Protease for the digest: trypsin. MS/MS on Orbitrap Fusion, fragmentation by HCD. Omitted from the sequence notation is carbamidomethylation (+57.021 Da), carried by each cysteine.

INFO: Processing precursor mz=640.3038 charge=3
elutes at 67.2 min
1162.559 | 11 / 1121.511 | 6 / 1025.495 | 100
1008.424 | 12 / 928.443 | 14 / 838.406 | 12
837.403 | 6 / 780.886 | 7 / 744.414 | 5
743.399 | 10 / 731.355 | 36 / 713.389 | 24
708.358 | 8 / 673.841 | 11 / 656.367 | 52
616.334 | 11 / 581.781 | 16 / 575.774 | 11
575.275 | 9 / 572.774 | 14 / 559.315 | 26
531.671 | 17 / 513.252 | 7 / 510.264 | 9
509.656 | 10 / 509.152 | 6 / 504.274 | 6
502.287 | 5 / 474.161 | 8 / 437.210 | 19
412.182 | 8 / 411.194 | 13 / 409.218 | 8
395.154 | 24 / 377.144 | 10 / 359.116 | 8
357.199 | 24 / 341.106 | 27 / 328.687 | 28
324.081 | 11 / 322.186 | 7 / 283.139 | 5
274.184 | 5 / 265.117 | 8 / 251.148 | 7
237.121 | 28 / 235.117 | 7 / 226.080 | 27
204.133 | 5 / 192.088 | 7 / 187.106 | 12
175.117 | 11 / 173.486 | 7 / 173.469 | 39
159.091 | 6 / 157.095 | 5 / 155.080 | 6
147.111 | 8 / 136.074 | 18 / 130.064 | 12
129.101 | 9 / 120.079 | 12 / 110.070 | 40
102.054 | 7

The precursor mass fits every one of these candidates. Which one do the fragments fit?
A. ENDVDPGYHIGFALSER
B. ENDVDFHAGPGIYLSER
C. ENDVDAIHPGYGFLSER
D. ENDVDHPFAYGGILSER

Chosen: C (ENDVDAIHPGYGFLSER).

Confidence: 99%
Peak identities: 102.05 -> a1, 110.07 -> immonium H, 120.08 -> immonium F, 136.07 -> immonium Y, 155.08 -> int. PG, 175.12 -> y1, 226.08 -> b2-H2O, 235.12 -> int. HP, 251.15 -> int. IH, 322.19 -> int. AIH, 341.11 -> b3-H2O, 359.12 -> b3, 437.21 -> int. DAIH, 504.27 -> y4, 513.25 -> y9 2+, 572.77 -> y10-H2O 2+, 581.78 -> y10 2+, 673.84 -> y12 2+, 708.36 -> y6, 731.36 -> y13 2+, 780.89 -> y14 2+, 838.41 -> y15 2+, 928.44 -> y8, 1025.50 -> y9, 1162.56 -> y10